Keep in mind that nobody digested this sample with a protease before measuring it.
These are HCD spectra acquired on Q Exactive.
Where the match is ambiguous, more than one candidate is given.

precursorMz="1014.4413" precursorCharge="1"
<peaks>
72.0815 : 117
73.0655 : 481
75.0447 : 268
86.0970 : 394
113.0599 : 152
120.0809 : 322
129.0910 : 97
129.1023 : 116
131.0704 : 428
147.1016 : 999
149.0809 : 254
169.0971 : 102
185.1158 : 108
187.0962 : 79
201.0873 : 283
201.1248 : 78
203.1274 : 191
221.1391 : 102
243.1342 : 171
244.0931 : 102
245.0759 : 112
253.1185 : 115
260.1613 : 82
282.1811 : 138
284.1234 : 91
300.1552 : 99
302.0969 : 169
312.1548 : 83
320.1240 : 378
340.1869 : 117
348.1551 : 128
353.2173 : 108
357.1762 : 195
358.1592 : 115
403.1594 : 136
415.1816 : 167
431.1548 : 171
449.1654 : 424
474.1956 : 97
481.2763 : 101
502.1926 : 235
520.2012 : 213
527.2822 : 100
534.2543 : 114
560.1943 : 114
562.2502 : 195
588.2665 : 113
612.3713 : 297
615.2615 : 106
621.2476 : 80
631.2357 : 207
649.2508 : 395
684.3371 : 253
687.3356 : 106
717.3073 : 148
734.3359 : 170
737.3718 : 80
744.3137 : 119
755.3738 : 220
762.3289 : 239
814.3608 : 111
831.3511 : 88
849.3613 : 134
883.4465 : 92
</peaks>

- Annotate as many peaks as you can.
  - 253.1185: y2 +SF
- 814.3608: y7
- 201.0873: b2 +AE
- 348.1551: b3 +F
- 520.2012: b5 +GD
- 649.2508: b6 +E
- 762.3289: b7 +L
- 849.3613: b8 +S
- 502.1926: b5-H2O
- 631.2357: b6-H2O
- 744.3137: b7-H2O
- 831.3511: b8-H2O
- 621.2476: a6
- 734.3359: a7
- 302.0969: internal GDE
- 320.1240: internal FGD
- 358.1592: internal DEL
- 415.1816: internal GDEL
- 449.1654: internal EFGD
- 86.0970: imm L/I
- 120.0809: imm F

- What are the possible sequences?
  AEFGDELSF [confident, 99%]

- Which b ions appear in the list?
  b2, b3, b5, b6, b7 and b8.

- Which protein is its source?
  RelA-associated inhibitor (PPP1R13L, Q8WUF5), residues 771 to 779.